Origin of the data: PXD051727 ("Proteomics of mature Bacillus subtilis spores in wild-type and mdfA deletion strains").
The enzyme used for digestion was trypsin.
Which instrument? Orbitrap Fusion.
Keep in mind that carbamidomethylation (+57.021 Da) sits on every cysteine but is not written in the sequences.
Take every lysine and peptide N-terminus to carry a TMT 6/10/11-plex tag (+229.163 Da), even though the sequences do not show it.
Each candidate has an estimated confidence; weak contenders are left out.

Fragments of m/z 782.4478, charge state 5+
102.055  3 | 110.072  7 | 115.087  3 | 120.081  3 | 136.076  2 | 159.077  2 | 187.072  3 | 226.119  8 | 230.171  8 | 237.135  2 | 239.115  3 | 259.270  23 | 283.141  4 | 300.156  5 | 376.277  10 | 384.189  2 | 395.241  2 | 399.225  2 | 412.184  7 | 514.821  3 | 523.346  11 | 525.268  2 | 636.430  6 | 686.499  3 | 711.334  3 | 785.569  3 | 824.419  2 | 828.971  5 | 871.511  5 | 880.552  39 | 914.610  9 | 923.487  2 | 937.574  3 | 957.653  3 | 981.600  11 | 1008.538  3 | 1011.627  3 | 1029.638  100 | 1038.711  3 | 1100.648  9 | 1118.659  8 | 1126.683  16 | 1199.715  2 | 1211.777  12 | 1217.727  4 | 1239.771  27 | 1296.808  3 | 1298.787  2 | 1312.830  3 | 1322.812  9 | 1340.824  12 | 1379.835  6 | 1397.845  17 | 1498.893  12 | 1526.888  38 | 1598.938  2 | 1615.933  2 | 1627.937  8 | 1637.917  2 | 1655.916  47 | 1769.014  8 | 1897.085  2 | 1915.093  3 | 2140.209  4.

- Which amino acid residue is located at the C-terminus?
  It is lysine (K).

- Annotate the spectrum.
  1029.64: b5 | 1655.92: b11 | 880.55: y5 | 1526.89: b10 | 1239.77: b7 | 1397.85: b9 | 1126.68: b6 | 1211.78: a7 | 1498.89: a10 | 1340.82: b8 | 981.60: y6 | 523.35: y2 | 376.28: y1 | 1322.81: b8-H2O | 914.61: b4 | 1100.65: y7-H2O | 1118.66: y7 | 230.17: tag ion | 1769.01: b12 | 226.12: PQ internal | 1627.94: a11 | 110.07: imm. H | 412.18: PQGE internal | 636.43: y3 | 1379.84: b9-H2O | 300.16: GEI internal | 1217.73: y8 | 283.14: PQG internal | 2140.21: y17 | 1011.63: b5-H2O | 785.57: b3 | 187.07: GE internal | 239.12: HT internal | 120.08: imm. F | 686.50: b2 | 102.06: imm. E | 1915.09: y15 | 1312.83: a8 | 399.23: GEIV internal | 1637.92: b11-H2O | 159.08: TG internal | 1615.93: y12 | 1897.09: y15-H2O | 1199.72: y8-H2O | 1298.79: y9-H2O | 237.14: VH internal | 525.27: PQGEI internal

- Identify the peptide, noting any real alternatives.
  VKVEDPLTGEELPQGEIGEIVVHTPFLFK
How sure: 99%
Alternatives: nothing close

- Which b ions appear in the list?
  b2, b3, b4, b5, b6, b7, b8, b9, b10, b11 and b12.

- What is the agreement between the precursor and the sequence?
  Error in ppm: +1.8 (calculated m/z 782.4464).